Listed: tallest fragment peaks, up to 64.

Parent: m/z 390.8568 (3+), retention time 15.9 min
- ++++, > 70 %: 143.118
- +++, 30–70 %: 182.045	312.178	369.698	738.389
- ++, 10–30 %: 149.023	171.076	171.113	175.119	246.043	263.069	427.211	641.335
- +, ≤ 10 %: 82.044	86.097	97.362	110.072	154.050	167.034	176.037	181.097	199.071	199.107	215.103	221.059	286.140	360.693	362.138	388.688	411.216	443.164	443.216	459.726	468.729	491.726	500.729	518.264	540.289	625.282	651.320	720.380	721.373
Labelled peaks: y1 = 175.119, y2 = 312.178, y4 = 540.289, y5 = 641.335, y6 = 738.389, y6^2 = 369.698, y7^2 = 443.216, y8^2 = 500.729, b2 = 171.113, b3 = 286.140, y6-18 = 720.380, y6-18^2 = 360.693, y7-64^2 = 411.216, y8-64^2 = 468.729, y8-18^2 = 491.726, a2 = 143.118, int PT-18 = 181.097, int PT = 199.107, int VD = 215.103, int DM[Oxidation] = 263.069, int VDM[Oxidation] = 362.138, imm(L/I) = 86.097, imm(H) = 110.072
Proposed peptides:
1) AVDM[Oxidation]PTIDHR - 99%
Mods: oxidation on M4; Monoisotopic mass: 1169.5499 Da; Precursor error: -1.1 ppm; Matched intensity: 70%; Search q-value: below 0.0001; Source protein: L-aspartate--glyoxylate aminotransferase (bhcA, A1B8Z3); Taxon: Paracoccus denitrificans; Observed mass: 1169.549 Da; Residues the ladder does not order: A1-V2, I7-D8

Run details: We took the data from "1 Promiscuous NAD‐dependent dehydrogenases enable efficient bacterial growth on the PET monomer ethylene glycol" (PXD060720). The sample originates from Paracoccus denitrificans SD1. Sample details: material: cells. Digestion was done with trypsin. The instrument in this experiment was Orbitrap Exploris 480; ions were fragmented by HCD.